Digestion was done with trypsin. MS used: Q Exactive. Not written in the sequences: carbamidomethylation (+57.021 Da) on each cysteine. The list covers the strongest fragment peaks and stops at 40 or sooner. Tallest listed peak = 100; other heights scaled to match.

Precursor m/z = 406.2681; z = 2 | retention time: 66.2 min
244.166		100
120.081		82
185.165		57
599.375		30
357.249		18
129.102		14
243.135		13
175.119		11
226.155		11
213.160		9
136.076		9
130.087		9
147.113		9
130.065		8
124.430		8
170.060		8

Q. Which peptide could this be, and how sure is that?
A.
1. IVLELPK (0.90)

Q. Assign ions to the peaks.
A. y1 at 147.113, y2 at 244.166, y3 at 357.249, y5 at 599.375, b2 at 213.160, y1-H2O at 129.102, y1-NH3 at 130.087, y2-H2O at 226.155, a2 at 185.165, LE internal at 243.135

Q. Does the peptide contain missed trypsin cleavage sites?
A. None present.

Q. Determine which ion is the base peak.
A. What appears at m/z 244.166 is y2, namely the last 2 residues (PK), charge 1+.

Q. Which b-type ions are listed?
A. b2.